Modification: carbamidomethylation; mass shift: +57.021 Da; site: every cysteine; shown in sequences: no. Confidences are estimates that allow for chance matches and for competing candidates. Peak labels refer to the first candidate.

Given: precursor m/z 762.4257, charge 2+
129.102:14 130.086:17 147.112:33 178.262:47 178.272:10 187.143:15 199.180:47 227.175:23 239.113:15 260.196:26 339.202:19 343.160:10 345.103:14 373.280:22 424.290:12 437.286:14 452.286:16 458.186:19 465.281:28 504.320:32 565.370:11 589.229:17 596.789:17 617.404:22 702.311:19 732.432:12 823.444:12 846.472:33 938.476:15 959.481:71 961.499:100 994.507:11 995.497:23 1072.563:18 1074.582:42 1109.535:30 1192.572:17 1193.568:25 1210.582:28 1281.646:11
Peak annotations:
147.112: y(1)
959.481: y(8)
1072.563: y(9)
339.202: b(4)
452.286: b(5)
565.370: b(6)
129.102: y(1)-H2O
130.086: y(1)-NH3
424.290: a(5)
Best candidate: PALGILPPENFVEK [0.85]
Mods: none | Elemental formula: C72H114N16O20 | Theoretical neutral mass: 1522.8395 Da | Error: -1.8 ppm | Matched intensity: 22% | Cleavages seen: 4 of 13 | Precursor neutral mass: 1522.837 Da | Residues whose order the peaks leave open: P1-G4, P7-E13

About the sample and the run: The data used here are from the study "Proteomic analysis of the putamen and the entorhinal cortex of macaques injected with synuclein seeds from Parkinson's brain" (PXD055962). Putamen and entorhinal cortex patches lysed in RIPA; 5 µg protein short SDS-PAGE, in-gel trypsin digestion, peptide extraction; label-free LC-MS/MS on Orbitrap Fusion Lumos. Experimental condition: organism: Papio (baboon). Proteolysis was carried out with trypsin. Fragment spectra were generated by HCD and measured on Orbitrap Fusion Lumos.